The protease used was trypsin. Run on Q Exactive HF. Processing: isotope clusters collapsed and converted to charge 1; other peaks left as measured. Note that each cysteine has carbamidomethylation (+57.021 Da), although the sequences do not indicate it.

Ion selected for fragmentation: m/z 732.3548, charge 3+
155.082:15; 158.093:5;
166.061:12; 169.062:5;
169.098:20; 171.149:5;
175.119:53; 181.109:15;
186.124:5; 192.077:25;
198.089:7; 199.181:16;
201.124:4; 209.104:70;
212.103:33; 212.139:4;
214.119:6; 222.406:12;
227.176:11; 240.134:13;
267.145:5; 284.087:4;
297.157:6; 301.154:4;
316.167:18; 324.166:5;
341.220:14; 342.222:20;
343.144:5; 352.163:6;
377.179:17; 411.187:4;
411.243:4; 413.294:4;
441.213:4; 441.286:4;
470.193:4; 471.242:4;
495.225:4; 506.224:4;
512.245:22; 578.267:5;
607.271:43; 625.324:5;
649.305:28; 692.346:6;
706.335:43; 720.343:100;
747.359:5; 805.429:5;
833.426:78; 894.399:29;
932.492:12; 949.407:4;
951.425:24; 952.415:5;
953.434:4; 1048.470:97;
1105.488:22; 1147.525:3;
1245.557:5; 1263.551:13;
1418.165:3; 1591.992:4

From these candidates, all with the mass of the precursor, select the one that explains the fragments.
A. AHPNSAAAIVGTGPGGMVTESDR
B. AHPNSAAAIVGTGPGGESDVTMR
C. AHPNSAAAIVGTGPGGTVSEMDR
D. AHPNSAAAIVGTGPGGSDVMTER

Candidate A.

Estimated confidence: 0.99
Peak assignments: 155.08 = int GP, 158.09 = y1-NH3, 175.12 = y1, 181.11 = a2, 201.12 = int VT, 209.10 = b2, 212.10 = int PN, 214.12 = int AAA, 341.22 = int AIVG, 343.14 = int PGGM, 352.16 = b8-NH3++, 377.18 = y3, 441.21 = int PNSAA, 506.22 = y4, 512.25 = int PNSAAA, 578.27 = b6, 607.27 = y5, 649.31 = b7, 692.35 = a8, 706.34 = y6, 720.34 = b8, 805.43 = a9, 833.43 = b9, 894.40 = y8, 932.49 = b10, 951.43 = y9, 1048.47 = y10, 1105.49 = y11, 1245.56 = y13-H2O, 1263.55 = y13